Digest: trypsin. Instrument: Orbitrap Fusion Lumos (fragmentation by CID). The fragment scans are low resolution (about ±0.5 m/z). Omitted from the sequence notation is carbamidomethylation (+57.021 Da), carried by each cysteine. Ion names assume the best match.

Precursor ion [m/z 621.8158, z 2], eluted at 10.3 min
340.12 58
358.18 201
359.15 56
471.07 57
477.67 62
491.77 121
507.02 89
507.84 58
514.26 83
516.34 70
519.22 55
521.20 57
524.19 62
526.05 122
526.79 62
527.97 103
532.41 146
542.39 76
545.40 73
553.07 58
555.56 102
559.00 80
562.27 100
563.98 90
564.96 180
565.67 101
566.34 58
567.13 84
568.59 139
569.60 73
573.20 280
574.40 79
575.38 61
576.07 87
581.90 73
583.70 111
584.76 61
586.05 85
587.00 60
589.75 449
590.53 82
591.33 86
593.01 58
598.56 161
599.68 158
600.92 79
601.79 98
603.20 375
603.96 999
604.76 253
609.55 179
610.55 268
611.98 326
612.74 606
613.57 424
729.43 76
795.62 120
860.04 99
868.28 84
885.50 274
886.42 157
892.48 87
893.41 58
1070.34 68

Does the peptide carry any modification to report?
Modifications to report: none.

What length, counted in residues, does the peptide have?
Length: 12 residues.

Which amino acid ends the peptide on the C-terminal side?
Lysine (K)

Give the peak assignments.
y3 +PNK at 358.18 | y7 at 729.43 | y8 +Y at 892.48 | y10^2 +VH at 564.96 | b5 at 514.26 | b9 at 885.50 | y3-H2O at 340.12 | b9-NH3 at 868.28 | precursor-H2O^2 at 612.74 | y3+i at 359.15 | b9+i at 886.42 | y8+i at 893.41

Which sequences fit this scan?
GGVHYNSGIPNK (confident)

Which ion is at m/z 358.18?
You are looking at y3 at m/z 358.18, which corresponds to the last 3 residues (PNK), charge 1+.